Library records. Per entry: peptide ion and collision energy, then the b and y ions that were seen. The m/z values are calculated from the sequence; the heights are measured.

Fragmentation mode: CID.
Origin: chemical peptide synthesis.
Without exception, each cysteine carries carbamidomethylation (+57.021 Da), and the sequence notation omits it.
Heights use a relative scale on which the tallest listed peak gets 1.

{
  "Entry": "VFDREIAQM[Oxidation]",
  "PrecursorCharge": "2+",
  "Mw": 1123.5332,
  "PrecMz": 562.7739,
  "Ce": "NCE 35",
  "MZ": [760.399, 831.436, 959.495, 365.149, 294.112, 878.404, 166.053, 513.240, 647.315, 247.144, 478.233, 480.251, 518.272, 763.377, 362.171, 607.276, 1025.472],
  "ab": [1.00, 0.67, 0.66, 0.59, 0.20, 0.19, 0.13, 0.07, 0.07, 0.06, 0.06, 0.06, 0.05, 0.05, 0.03, 0.02, 0.01],
  "ion": ["b(6)+", "b(7)+", "b(8)+", "y(3)+", "y(2)+", "y(7)+", "y(1)+", "y(8)++", "b(5)+", "b(2)+", "y(4)+", "b(8)++", "b(4)+", "y(6)+", "b(3)+", "y(5)+", "y(8)+"]
}

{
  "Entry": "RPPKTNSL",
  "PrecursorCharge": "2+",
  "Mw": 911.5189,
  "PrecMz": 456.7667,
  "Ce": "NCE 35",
  "MZ": [391.219, 434.225, 254.161, 479.309, 756.425, 378.716, 351.214, 580.357, 694.399, 219.134, 330.190, 347.703, 562.320, 659.372, 333.177, 281.663],
  "ab": [1.00, 0.71, 0.64, 0.64, 0.64, 0.50, 0.36, 0.29, 0.29, 0.21, 0.21, 0.21, 0.21, 0.21, 0.14, 0.07],
  "ion": ["b(7)++", "y(4)+", "b(2)+", "b(4)+", "y(7)+", "y(7)++", "b(3)+", "b(5)+", "b(6)+", "y(2)+", "y(6)++", "b(6)++", "y(5)+", "y(6)+", "y(3)+", "y(5)++"]
}

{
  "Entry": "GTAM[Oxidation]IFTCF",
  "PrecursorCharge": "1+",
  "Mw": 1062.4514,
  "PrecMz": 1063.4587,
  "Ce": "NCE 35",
  "MZ": [898.380, 834.352, 637.301, 738.349, 574.233, 687.317, 490.233, 905.390, 427.165, 326.117, 377.149],
  "ab": [1.00, 0.51, 0.46, 0.41, 0.25, 0.22, 0.20, 0.14, 0.10, 0.07, 0.02],
  "ion": ["b(8)+", "y(6)+", "b(6)+", "b(7)+", "y(4)+", "y(5)+", "b(5)+", "y(7)+", "y(3)+", "y(2)+", "b(4)+"]
}

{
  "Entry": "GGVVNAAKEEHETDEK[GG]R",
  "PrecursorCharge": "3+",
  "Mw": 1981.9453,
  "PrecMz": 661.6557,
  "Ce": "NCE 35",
  "MZ": [835.890, 778.869, 546.299, 762.374, 885.424, 743.350, 417.257, 891.417, 611.297, 719.334, 514.741, 579.263, 707.831, 826.442, 214.119, 643.784, 783.855, 955.484, 381.691, 1028.476, 313.187, 498.267, 904.924, 569.304, 1157.518, 1286.561, 934.958, 1092.543],
  "ab": [1.00, 0.36, 0.32, 0.28, 0.24, 0.22, 0.19, 0.19, 0.16, 0.14, 0.13, 0.13, 0.12, 0.09, 0.07, 0.07, 0.07, 0.07, 0.04, 0.04, 0.03, 0.03, 0.03, 0.02, 0.02, 0.02, 0.01, 0.01],
  "ion": ["y(13)++", "y(12)++", "y(3)+", "y(5)+", "y(14)++", "y(11)++", "y(2)+", "y(6)+", "b(12)++", "b(14)++", "y(7)++", "y(8)++", "y(10)++", "b(9)+", "b(3)+", "y(9)++", "b(15)++", "b(10)+", "y(5)++", "y(7)+", "b(4)+", "b(6)+", "b(16)++", "b(7)+", "y(8)+", "y(9)+", "y(15)++", "b(11)+"]
}

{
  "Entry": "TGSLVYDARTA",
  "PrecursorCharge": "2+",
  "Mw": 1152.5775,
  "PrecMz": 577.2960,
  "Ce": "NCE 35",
  "MZ": [696.331, 458.261, 795.400, 533.268, 532.772, 963.489, 418.241, 482.248, 359.193, 621.324, 347.204, 736.351, 526.772, 908.484, 498.261, 191.103, 246.108, 454.745, 807.388, 995.516, 398.203, 348.669],
  "ab": [1.00, 0.39, 0.32, 0.30, 0.16, 0.16, 0.11, 0.10, 0.09, 0.08, 0.07, 0.07, 0.06, 0.05, 0.04, 0.03, 0.03, 0.03, 0.03, 0.03, 0.02, 0.01],
  "ion": ["y(6)+", "b(5)+", "y(7)+", "y(5)+", "b(10)++", "b(9)+", "y(4)+", "b(9)++", "b(4)+", "b(6)+", "y(3)+", "b(7)+", "y(10)++", "y(8)+", "y(9)++", "y(2)+", "b(3)+", "y(8)++", "b(8)+", "y(9)+", "y(7)++", "y(6)++"]
}

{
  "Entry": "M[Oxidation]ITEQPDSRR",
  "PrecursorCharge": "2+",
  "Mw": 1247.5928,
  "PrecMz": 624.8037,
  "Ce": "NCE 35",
  "MZ": [418.252, 379.699, 758.390, 831.355, 1074.488, 491.217, 494.744],
  "ab": [1.00, 0.40, 0.40, 0.40, 0.40, 0.20, 0.20],
  "ion": ["y(3)+", "y(6)++", "y(6)+", "b(7)+", "b(9)+", "b(4)+", "y(8)++"]
}

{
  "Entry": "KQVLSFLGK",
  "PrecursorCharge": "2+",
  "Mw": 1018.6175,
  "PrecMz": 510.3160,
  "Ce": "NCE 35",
  "MZ": [891.530, 763.471, 664.403, 437.263, 551.319, 816.498, 873.519, 204.134, 464.287, 469.313, 317.218, 356.229, 257.161, 446.269, 703.414, 556.345],
  "ab": [1.00, 0.66, 0.27, 0.20, 0.17, 0.14, 0.13, 0.08, 0.06, 0.06, 0.05, 0.05, 0.04, 0.03, 0.03, 0.02],
  "ion": ["y(8)+", "y(7)+", "y(6)+", "b(8)++", "y(5)+", "b(7)+", "b(8)+", "y(2)+", "y(4)+", "b(4)+", "y(3)+", "b(3)+", "b(2)+", "y(8)++", "b(6)+", "b(5)+"]
}

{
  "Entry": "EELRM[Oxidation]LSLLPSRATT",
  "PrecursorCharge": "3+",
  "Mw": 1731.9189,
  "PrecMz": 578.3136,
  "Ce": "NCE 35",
  "MZ": [551.302, 632.336, 494.760, 316.672, 807.438, 988.513, 745.420, 373.214, 528.278, 535.283, 1101.597, 429.756, 448.251, 529.814, 756.914, 438.218, 473.272, 599.829, 858.504, 338.160, 394.702, 737.924, 875.429],
  "ab": [1.00, 1.00, 0.24, 0.19, 0.13, 0.09, 0.06, 0.05, 0.05, 0.05, 0.05, 0.04, 0.04, 0.04, 0.04, 0.03, 0.02, 0.02, 0.02, 0.01, 0.01, 0.01, 0.01],
  "ion": ["b(9)++", "y(6)+", "b(8)++", "y(6)++", "b(14)++", "b(8)+", "y(7)+", "y(7)++", "b(4)+", "y(5)+", "b(9)+", "y(8)++", "y(4)+", "y(10)++", "b(13)++", "b(7)++", "y(9)++", "b(10)++", "y(8)+", "b(5)++", "b(6)++", "y(13)++", "b(7)+"]
}

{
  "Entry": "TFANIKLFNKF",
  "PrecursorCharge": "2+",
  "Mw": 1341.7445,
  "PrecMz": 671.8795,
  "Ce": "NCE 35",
  "MZ": [547.287, 796.472, 1094.636, 249.123, 1049.578, 589.340, 935.535, 788.466, 512.303, 555.293, 1023.599, 621.356, 909.556, 434.203, 294.181, 408.224, 320.160, 1177.673, 525.293, 675.382, 468.271],
  "ab": [1.00, 0.64, 0.39, 0.36, 0.36, 0.31, 0.31, 0.27, 0.23, 0.23, 0.22, 0.19, 0.19, 0.17, 0.16, 0.16, 0.12, 0.05, 0.02, 0.02, 0.01],
  "ion": ["b(5)+", "y(6)+", "y(9)+", "b(2)+", "b(9)+", "b(10)++", "b(8)+", "b(7)+", "y(8)++", "y(4)+", "y(8)+", "y(10)++", "y(7)+", "b(4)+", "y(2)+", "y(3)+", "b(3)+", "b(10)+", "b(9)++", "b(6)+", "b(8)++"]
}